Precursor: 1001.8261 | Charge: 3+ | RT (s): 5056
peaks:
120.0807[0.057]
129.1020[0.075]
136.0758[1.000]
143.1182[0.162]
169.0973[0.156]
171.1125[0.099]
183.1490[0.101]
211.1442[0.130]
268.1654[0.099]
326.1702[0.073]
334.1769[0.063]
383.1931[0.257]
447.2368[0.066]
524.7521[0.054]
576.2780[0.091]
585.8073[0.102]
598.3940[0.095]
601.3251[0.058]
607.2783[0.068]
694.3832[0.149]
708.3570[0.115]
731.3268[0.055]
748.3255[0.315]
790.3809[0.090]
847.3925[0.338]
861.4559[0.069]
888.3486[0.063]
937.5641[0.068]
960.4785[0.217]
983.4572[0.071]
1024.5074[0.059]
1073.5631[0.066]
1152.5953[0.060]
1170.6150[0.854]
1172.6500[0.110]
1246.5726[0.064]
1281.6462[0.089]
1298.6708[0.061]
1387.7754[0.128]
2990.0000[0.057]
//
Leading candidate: GIYPAVDPLDS[Formyl]TSTM[Oxidation]LQPLIVGDEHYK (prob. 10%); alternatively GIYPAVDPLDSTS[Formyl]TM[Oxidation]LQPLIVGDEHYK (prob. 10%); alternatively GIYPAVDPLDSTST[Formyl]M[Oxidation]LQPLIVGDEHYK (prob. 10%); alternatively GIYPAVDPLDST[Formyl]STM[Oxidation]LQPLIVGDEHYK (prob. 10%)
Positional isomers that this scan does not fully resolve.
What each peak is (best match): 129.1020 is y1-H2O | 136.0758 is imm Y | 143.1182 is a2 | 169.0973 is int. PA | 171.1125 is b2 | 183.1490 is int. PL-CO | 211.1442 is int. PL | 268.1654 is int. PAV | 326.1702 is int. DPL | 334.1769 is b3 | 383.1931 is int. PAVD | 447.2368 is y3 | 576.2780 is y4 | 585.8073 is y10^2 | 748.3255 is y6 | 847.3925 is y7 | 960.4785 is y8 | 1073.5631 is y9 | 1152.5953 is y10-H2O | 1170.6150 is y10 | 1281.6462 is y11-NH3 | 1298.6708 is y11

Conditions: Nuclei isolation and acid extraction of histones, TCA precipitation, short run on 14% SDS-PAGE, in-gel trypsin digestion; nanoLC-MS/MS on C18 with Orbitrap Astral (DDA, HCD) or Orbitrap Exploris 480. Conditions of this sample: organism: Undaria pinnatifida; medium: Provasoli enriched seawater; extract: acid-extracted histones, in-gel trypsin digest; method: Orbitrap Astral, data-dependent acquisition. Protease for the digest: trypsin. Precursor fragmentation: HCD.